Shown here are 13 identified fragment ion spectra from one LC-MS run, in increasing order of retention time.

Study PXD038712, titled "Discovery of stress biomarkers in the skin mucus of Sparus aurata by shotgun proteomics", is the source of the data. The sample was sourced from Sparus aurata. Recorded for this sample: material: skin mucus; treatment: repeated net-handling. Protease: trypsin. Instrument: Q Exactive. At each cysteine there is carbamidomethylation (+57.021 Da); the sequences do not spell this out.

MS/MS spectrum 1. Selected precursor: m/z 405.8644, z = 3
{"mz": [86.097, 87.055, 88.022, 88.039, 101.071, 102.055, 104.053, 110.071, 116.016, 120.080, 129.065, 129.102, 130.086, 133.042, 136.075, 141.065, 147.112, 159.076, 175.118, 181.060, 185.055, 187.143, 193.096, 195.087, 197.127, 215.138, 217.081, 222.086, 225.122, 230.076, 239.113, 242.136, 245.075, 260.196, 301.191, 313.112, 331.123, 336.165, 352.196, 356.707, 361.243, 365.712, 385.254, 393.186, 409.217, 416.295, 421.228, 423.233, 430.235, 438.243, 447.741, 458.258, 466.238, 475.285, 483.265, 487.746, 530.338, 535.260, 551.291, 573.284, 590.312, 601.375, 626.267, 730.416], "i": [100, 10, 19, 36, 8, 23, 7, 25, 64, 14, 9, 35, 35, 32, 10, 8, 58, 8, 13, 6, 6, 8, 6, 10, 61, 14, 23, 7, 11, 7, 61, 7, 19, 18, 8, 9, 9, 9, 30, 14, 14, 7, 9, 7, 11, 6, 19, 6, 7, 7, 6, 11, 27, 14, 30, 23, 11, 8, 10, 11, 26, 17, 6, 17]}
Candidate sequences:
1. THLGGCDNTLK (0.99)
Formula: C49H82N16O18S; Order not fixed by the main ion series: T1-H2
Fragment assignments:
86.097 immonium L/I
239.113 b2
147.112 y1
88.039 immonium D
129.102 y1-H2O
130.086 y1-NH3
133.042 immonium C(cam)
352.196 b3
466.238 b5
590.312 y5
110.071 immonium H
260.196 y2
475.285 y4
361.243 y3
409.217 b4
573.284 y5-NH3
458.258 y4-NH3
87.055 immonium N
331.123 DNT internal
313.112 DNT-H2O internal
438.243 a5
626.267 b6

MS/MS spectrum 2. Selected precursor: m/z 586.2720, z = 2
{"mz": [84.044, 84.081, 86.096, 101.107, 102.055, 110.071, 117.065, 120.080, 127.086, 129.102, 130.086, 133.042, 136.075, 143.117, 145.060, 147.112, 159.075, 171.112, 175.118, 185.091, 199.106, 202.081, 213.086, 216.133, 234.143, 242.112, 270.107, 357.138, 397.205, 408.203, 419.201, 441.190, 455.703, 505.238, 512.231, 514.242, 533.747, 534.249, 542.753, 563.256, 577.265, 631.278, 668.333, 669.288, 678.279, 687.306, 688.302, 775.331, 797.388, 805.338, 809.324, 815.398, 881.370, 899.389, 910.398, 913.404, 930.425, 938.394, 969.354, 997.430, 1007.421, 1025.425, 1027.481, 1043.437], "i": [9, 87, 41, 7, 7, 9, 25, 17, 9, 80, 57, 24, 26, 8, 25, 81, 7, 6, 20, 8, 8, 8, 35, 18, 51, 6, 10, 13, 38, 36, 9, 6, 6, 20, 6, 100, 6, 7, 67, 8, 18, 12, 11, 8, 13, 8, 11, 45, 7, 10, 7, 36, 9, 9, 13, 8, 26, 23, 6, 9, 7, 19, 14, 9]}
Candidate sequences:
1. SGPDFRDYSK (0.99)
Formula: C51H74N14O18; Order not fixed by the main ion series: none
Fragment assignments:
514.242 y8++
84.081 immonium K-NH3
147.112 y1
129.102 y1-H2O
542.753 y9++
130.086 y1-NH3
234.143 y2
775.331 b7
397.205 y3
815.398 y6
408.203 y6++
213.086 PD internal
136.075 immonium Y
930.425 y7
117.065 a2
145.060 b2
938.394 b8
505.238 y8-H2O++
1025.425 b9
577.265 p-H2O++
216.133 y2-H2O
120.080 immonium F
1027.481 y8
910.398 a8
357.138 b4
631.278 PDFRD internal
668.333 y5
270.107 GPD internal
997.430 a9
419.201 DFR internal
913.404 y7-NH3
185.091 PD-CO internal
534.249 y9-H2O++ 13C
101.107 immonium K
797.388 y6-H2O
1007.421 b9-H2O
242.112 b3
533.747 y9-H2O++
512.231 y4

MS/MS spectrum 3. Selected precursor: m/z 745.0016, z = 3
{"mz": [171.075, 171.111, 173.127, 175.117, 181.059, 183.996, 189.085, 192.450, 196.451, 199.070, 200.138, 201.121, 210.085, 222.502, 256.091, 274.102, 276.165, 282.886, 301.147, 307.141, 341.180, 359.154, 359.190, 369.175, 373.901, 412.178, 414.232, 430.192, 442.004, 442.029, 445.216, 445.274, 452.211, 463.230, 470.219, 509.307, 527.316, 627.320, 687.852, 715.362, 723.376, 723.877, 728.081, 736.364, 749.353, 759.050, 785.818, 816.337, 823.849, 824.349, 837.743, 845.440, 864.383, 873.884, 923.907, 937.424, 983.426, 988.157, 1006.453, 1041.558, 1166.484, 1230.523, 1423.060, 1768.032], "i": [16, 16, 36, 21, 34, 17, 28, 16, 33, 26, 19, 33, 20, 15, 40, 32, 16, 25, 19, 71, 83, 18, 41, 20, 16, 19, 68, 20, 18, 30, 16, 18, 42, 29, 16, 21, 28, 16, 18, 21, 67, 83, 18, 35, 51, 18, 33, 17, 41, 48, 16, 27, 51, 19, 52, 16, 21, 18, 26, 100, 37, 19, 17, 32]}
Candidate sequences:
1. ESGITVNQTHCAADGAASGVCK (0.90)
Formula: C88H145N29O35S2; Order not fixed by the main ion series: E1-G3, T5-V6, N7-H10, G15-S18, G19-V20, C21-K22
Fragment assignments:
307.141 y2
923.907 y18++
864.383 y9
749.353 y8
824.349 y16++ 13C
359.190 SGIT internal
823.849 y16++
256.091 b3-H2O
1166.484 y12
274.102 b3
463.230 y4
189.085 a2
199.070 b2-H2O
1006.453 y11
369.175 b4-H2O
470.219 b5-H2O

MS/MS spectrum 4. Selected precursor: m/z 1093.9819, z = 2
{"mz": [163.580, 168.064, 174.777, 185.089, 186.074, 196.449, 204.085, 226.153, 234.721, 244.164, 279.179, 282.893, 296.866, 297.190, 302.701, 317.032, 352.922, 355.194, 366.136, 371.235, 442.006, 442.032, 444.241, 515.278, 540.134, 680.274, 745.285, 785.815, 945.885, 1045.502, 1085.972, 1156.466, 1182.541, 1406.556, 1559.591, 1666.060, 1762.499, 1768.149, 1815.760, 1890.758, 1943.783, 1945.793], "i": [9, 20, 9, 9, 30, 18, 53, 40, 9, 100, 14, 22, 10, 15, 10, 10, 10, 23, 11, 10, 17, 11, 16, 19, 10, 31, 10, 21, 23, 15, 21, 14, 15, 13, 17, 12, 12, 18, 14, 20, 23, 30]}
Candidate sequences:
1. KPAPEEEMDDCDAALAAEPK (0.85)
Formula: C90H143N23O36S2; Order not fixed by the main ion series: K1-P2, P4-A14, A17-E18, P19-K20
Fragment assignments:
244.164 y2
226.153 b2
355.194 y3-H2O
945.885 y17++
1943.783 b18
1890.758 y17
515.278 y5
1559.591 b14
444.241 y4
297.190 b3
279.179 b3-H2O

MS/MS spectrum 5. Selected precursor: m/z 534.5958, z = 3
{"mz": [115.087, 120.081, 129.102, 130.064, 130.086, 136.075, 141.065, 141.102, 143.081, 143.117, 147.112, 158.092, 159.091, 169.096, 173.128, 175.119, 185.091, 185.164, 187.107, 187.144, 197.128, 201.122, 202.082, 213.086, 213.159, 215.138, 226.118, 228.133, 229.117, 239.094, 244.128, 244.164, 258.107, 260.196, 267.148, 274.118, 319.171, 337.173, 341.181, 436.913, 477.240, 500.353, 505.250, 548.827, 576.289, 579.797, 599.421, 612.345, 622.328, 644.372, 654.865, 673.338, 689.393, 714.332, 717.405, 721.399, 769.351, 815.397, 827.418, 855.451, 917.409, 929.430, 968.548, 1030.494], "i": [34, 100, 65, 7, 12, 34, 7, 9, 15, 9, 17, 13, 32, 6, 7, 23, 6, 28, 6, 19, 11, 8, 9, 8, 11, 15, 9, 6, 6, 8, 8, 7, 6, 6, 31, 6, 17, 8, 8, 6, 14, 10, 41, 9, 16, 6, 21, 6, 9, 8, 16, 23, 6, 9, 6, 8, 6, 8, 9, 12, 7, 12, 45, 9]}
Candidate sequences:
1. AADWKLDEPAWSGR (0.99)
Formula: C72H104N20O22; Order not fixed by the main ion series: D7-E8, S12-G13
Fragment assignments:
505.250 y4
115.087 a2
159.091 immonium W
175.119 y1
673.338 y6
319.171 y3
576.289 y5
143.081 b2
158.092 y1-NH3
929.430 b8
1030.494 y9
714.332 b13++
337.173 y6++
917.409 y8
579.797 y10++
258.107 b3

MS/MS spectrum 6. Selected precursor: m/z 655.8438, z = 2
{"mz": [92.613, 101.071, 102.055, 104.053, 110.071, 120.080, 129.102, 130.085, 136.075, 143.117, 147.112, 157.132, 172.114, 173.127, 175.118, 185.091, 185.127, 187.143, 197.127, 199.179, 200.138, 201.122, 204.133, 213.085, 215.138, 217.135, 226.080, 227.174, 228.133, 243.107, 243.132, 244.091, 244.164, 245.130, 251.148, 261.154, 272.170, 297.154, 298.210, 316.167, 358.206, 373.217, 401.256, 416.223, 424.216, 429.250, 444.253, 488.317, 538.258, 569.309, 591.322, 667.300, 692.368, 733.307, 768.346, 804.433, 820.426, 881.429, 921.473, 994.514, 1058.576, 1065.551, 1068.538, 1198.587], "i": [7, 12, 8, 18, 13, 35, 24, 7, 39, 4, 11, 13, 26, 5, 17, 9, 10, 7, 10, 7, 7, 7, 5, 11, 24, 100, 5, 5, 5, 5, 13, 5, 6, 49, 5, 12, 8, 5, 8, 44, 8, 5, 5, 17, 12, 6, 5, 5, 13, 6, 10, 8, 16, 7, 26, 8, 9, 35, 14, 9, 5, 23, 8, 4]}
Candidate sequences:
1. ELFTQTFATPR (0.99)
Formula: C60H91N15O18; Order not fixed by the main ion series: E1-L2
Fragment assignments:
120.080 immonium F
215.138 a2
175.118 y1
692.368 y6
921.473 y8
243.132 b2
101.071 immonium Q
591.322 y5
820.426 y7
102.055 a1
272.170 y2
1068.538 y9
444.253 y4
373.217 y3

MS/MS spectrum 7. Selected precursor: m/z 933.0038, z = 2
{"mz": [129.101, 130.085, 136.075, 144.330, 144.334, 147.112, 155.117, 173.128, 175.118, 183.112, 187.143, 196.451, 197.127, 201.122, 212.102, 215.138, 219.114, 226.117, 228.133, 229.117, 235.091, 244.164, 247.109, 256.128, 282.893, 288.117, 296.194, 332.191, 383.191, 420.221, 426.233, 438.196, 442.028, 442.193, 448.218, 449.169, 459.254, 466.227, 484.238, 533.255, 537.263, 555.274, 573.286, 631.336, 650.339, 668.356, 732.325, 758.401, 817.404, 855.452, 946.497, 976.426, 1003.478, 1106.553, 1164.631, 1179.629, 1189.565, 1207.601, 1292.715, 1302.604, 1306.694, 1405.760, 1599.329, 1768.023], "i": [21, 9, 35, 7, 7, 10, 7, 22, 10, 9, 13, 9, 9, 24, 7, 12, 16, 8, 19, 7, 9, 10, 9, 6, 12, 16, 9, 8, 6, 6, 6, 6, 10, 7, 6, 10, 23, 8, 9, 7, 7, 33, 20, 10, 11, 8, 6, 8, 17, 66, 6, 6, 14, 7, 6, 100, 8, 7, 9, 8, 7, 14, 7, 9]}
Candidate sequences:
1. TLASEAIPNLPPGGELASK (0.90)
Formula: C82H137N21O28; Order not fixed by the main ion series: T1-L2, A3-A6, P8-L10, P12-S18
Fragment assignments:
1179.629 y12
855.452 y9
555.274 b6-H2O
129.101 y1-H2O
573.286 b6
288.117 ASE internal
187.143 a2
215.138 b2
147.112 y1
484.238 b5-H2O
1292.715 y13
197.127 b2-H2O
130.085 y1-NH3
668.356 b7-H2O
758.401 y8
212.102 PGG internal
438.196 PPGGE internal

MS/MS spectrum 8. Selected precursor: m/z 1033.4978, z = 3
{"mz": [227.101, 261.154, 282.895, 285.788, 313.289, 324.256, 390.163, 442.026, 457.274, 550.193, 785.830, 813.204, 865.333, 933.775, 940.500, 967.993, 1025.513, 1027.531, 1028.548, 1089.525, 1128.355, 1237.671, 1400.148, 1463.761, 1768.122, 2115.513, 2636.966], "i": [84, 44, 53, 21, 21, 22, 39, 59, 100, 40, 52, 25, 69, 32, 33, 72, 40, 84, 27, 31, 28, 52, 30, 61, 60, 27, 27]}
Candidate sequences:
1. DALPEYCTVDPDMKPEPISPTGEVPVNK (0.90)
Formula: C135H212N32O47S2; Order not fixed by the main ion series: D1-L3, P4-V9, P11-K14, P15-E16, P17-I18, P20-V24, P25-V26, N27-K28
Fragment assignments:
457.274 y4
227.101 PE internal
1027.531 y10
967.993 y18++
1463.761 y14
1237.671 y12
261.154 y2
550.193 PEYC internal
1025.513 y19++
390.163 PEY internal
940.500 y9
933.775 y25+++
1400.148 y25++

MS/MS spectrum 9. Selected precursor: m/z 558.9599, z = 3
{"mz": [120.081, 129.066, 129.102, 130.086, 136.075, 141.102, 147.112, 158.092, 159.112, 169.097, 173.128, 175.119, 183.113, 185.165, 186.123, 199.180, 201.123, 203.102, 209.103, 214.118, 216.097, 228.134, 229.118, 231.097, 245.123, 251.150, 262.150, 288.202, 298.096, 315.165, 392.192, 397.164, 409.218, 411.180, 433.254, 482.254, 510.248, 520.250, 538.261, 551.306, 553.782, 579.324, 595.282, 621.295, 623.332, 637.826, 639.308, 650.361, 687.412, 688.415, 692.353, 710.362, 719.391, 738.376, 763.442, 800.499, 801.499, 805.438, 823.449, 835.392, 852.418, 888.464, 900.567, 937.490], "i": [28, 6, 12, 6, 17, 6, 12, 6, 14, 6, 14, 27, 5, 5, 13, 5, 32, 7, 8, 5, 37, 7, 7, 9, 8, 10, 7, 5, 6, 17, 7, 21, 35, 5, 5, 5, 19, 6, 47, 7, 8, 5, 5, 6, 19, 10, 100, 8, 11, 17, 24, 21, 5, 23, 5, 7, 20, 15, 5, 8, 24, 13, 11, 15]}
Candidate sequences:
1. VCHLLSINVTEFSR (0.99)
Formula: C73H119N21O22S; Order not fixed by the main ion series: V1-H3
Fragment assignments:
639.308 y5
538.261 y4
409.218 y3
201.123 LS internal
120.081 immonium F
175.119 y1
692.353 b6-H2O
852.418 y7
738.376 y6
710.362 b6
397.164 b3
623.332 b5
510.248 b4
315.165 SIN internal
805.438 b7-H2O
937.490 b8
173.128 LS-CO internal
186.123 NV-CO internal
251.150 HL internal
231.097 TE internal
835.392 y7-NH3
245.123 y2-NH3
262.150 y2
392.192 y3-NH3
203.102 TE-CO internal
228.134 IN internal
158.092 y1-NH3
520.250 y4-H2O
298.096 CH internal
621.295 y5-H2O
411.180 CHL internal
214.118 NV internal
482.254 a4
823.449 b7
183.113 LS-H2O internal

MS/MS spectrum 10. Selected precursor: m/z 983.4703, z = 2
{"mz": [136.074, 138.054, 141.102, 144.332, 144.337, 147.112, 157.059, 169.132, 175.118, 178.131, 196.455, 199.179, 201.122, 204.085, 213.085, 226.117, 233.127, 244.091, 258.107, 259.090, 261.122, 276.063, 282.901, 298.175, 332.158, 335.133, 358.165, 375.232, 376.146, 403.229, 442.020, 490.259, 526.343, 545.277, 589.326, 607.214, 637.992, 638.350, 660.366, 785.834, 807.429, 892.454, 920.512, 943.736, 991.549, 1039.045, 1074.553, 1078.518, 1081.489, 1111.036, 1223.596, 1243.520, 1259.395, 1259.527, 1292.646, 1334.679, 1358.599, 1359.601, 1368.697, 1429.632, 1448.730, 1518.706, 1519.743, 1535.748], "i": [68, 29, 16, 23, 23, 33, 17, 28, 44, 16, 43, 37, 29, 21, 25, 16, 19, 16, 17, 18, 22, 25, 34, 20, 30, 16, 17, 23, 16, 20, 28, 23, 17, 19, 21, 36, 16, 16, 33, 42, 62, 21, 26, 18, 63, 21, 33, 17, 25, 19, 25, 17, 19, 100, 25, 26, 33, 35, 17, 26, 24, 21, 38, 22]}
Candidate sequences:
1. VGCNSNEDVAIFAVDSLR (0.99)
Formula: C82H132N24O30S; Order not fixed by the main ion series: V1-N4, E7-V9, S16-L17
Fragment assignments:
991.549 y9
807.429 y7
175.118 y1
1359.601 b13-H2O
660.366 y6
920.512 y8
1334.679 y12
1448.730 y13
490.259 y4
375.232 y3
1535.748 y14
589.326 y5
403.229 AIFA internal

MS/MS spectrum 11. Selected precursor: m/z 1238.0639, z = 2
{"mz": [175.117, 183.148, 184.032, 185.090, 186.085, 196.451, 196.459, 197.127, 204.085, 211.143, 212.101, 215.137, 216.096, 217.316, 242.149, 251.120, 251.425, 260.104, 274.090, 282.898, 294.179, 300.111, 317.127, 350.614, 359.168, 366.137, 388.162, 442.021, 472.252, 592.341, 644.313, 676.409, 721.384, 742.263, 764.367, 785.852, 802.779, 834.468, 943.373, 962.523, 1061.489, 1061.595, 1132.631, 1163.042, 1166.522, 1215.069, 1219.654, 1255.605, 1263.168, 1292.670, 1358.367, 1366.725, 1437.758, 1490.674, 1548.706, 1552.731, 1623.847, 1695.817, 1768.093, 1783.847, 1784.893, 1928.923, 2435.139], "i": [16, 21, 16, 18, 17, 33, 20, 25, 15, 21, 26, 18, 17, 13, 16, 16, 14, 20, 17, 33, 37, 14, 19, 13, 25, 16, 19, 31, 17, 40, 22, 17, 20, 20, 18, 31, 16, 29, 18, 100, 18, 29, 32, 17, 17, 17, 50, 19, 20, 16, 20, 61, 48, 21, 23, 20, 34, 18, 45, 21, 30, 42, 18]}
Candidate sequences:
1. MQGACGSCWAFSAVGALEGQLFK (0.99)
Formula: C108H163N29O32S3; Order not fixed by the main ion series: M1-Q2, C5-S7, G15-A16, G19-L21, F22-K23
Fragment assignments:
962.523 y9
1366.725 y13
1219.654 y12
1437.758 y14
592.341 y5
294.179 y2
1623.847 y15
1132.631 y11
1061.595 y10
834.468 y7
1783.847 y16
721.384 y6
260.104 b2
317.127 b3
388.162 b4
242.149 GAL internal

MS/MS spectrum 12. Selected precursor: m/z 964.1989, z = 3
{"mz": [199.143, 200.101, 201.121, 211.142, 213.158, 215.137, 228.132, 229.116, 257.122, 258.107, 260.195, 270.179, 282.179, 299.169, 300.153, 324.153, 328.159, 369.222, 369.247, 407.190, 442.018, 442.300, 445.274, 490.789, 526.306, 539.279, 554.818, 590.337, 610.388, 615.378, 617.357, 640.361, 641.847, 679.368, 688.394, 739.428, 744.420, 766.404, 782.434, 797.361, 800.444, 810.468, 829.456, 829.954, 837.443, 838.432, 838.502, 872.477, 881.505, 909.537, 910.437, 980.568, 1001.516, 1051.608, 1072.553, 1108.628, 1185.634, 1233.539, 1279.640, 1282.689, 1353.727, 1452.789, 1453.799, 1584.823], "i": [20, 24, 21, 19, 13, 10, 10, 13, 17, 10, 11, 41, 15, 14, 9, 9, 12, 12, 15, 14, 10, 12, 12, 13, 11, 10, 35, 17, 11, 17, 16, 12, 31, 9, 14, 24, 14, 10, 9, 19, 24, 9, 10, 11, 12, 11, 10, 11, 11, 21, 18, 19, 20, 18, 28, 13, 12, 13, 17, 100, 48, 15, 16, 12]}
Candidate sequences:
1. VVAVLQEVAAAGAQMVAPLAEQEGLNALK (0.99)
Formula: C127H216N34O40S; Order not fixed by the main ion series: L5-Q6, A13-M15, G24-L25, N26-A27, L28-K29
Fragment assignments:
1282.689 y12
1353.727 y13
270.179 b3
641.847 y12++
1072.553 y10
200.101 AQ internal
739.428 b7
201.121 EV-CO internal
909.537 b9
199.143 b2
1001.516 y9
211.142 PL internal
980.568 b10
1051.608 b11
257.122 GAQ internal
615.378 y6
1453.799 y14 13C
1452.789 y14
369.247 b4
282.179 APL internal
299.169 LNA internal
744.420 y7
229.116 EV internal
1108.628 b12
213.158 VL internal
328.159 AGAQ internal
445.274 y4
1185.634 y11
872.477 y8
260.195 y2
610.388 b6
228.132 LN internal
539.279 PLAEQ internal
258.107 QE internal
838.502 b8
300.153 EVA internal

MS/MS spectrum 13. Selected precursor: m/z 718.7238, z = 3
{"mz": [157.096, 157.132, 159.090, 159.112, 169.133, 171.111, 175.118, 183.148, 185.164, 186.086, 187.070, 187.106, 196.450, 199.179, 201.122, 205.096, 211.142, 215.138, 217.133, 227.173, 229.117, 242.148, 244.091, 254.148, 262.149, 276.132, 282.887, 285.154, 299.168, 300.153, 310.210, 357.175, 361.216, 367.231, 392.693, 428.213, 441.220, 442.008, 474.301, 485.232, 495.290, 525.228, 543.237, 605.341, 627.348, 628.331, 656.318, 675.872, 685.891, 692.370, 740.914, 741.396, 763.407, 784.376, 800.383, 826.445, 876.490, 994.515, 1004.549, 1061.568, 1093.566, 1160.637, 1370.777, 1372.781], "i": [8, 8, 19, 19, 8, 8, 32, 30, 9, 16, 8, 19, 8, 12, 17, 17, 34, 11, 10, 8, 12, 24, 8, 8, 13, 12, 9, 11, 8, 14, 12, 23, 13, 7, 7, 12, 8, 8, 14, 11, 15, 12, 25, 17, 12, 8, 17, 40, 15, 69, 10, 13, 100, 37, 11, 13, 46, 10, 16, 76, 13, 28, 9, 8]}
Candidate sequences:
1. ADIQDLQPLVGQLASMLVSR (0.99)
Formula: C93H160N26O30S; Order not fixed by the main ion series: A1-D2, P8-L9
Fragment assignments:
763.407 y7
1061.568 y10
692.370 y6
876.490 y8
784.376 b7
211.142 PL internal
175.118 y1
183.148 PL-CO internal
1160.637 y11
543.237 b5
242.148 IQ internal
357.175 DIQ internal
159.112 VS-CO internal
187.106 VS internal
605.341 y5
656.318 b6
201.122 DI-CO internal
186.086 GQ internal
1004.549 y9
495.290 PLVGQ internal
685.891 y13++
300.153 b3
474.301 y4
361.216 y3
262.149 y2
428.213 b4
310.210 PLV internal
525.228 b5-H2O
229.117 DI internal
485.232 QDLQ internal
285.154 VGQ internal
740.914 y14-H2O++
994.515 b9
1370.777 y13
299.168 GQL internal
244.091 QD internal
187.070 b2
157.096 VG internal
367.231 PLVG internal